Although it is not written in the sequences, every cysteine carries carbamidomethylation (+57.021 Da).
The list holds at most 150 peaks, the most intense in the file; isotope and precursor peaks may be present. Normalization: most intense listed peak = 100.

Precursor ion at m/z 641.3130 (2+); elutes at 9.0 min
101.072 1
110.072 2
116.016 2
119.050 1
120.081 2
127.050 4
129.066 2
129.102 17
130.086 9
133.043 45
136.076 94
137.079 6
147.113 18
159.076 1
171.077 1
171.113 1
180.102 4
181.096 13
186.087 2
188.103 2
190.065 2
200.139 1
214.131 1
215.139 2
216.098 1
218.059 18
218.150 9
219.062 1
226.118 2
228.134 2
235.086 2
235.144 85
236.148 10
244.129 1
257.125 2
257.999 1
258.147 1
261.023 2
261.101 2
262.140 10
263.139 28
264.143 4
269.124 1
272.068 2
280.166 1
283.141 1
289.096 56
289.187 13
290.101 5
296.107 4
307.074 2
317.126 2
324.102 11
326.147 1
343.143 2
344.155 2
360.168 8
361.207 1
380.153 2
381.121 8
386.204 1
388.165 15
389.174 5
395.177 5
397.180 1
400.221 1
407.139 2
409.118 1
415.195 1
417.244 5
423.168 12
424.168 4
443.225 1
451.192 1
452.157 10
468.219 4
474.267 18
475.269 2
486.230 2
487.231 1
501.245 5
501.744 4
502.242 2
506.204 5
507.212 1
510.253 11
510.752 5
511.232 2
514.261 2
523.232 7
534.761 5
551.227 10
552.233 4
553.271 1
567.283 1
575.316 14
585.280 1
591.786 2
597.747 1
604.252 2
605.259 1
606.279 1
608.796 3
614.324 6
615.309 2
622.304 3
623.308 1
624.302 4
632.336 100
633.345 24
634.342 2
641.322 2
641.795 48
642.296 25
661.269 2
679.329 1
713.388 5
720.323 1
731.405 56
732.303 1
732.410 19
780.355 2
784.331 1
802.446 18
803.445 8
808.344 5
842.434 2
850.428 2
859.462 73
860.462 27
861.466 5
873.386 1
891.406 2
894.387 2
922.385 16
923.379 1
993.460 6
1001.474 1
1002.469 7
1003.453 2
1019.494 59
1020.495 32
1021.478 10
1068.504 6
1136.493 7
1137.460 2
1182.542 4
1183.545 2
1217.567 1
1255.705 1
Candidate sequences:
1. VYCGAVGTGQAAK, probability 90%
Mass error: -5.4 ppm; Share of listed intensity explained: 78%; Bonds covered: 12 of 12; Residues the ladder does not order: none
Peak assignments:
* 101.072 = imm Q
* 129.066 = int. GA
* 129.102 = y1-H2O
* 130.086 = y1-NH3
* 133.043 = imm C(cam)
* 136.076 = imm Y
* 137.079 = imm Y isotope
* 147.113 = y1
* 159.076 = int. GT
* 171.113 = int. AV
* 186.087 = int. GQ
* 190.065 = int. CG-CO
* 200.139 = y2-H2O
* 216.098 = int. GTG
* 218.059 = int. CG
* 218.150 = y2
* 219.062 = int. CG isotope
* 228.134 = int. GAV
* 235.144 = a2
* 236.148 = a2 isotope
* 257.125 = int. GQA
* 258.147 = int. VGT
* 263.139 = b2
* 264.143 = b2 isotope
* 289.096 = int. CGA
* 289.187 = y3
* 290.101 = int. CGA isotope
* 296.107 = int. YC-CO
* 324.102 = int. YC
* 344.155 = int. GTGQ
* 381.121 = int. YCG
* 388.165 = int. CGAV
* 395.177 = a3
* 400.221 = y4-NH3
* 417.244 = y4
* 423.168 = b3
* 424.168 = b3 isotope
* 452.157 = int. YCGA
* 474.267 = y5
* 475.269 = y5 isotope
* 501.245 = y11-H2O++
* 501.744 = y11-H2O++ isotope
* 502.242 = y11-H2O++ 2nd isotope
* 510.253 = y11++
* 510.752 = y11++ isotope
* 523.232 = a5
* 551.227 = b5
* 552.233 = b5 isotope
* 575.316 = y6
* 591.786 = y12++
* 614.324 = y7-H2O
* 615.309 = y7-NH3
* 632.336 = y7
* 633.345 = y7 isotope
* 634.342 = y7 2nd isotope
* 713.388 = y8-H2O
* 731.405 = y8
* 732.410 = y8 isotope
* 802.446 = y9
* 803.445 = y9 isotope
* 842.434 = y10-NH3
* 859.462 = y10
* 860.462 = y10 isotope
* 861.466 = y10 2nd isotope
* 1001.474 = y11-H2O
* 1002.469 = y11-NH3
* 1019.494 = y11
* 1020.495 = y11 isotope

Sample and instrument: Sample from Homo sapiens. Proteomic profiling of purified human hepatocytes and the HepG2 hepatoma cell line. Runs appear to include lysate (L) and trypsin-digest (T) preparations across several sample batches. Experimental condition: method: Q Exactive, LC-MS/MS. The technique used to fragment the peptides was HCD.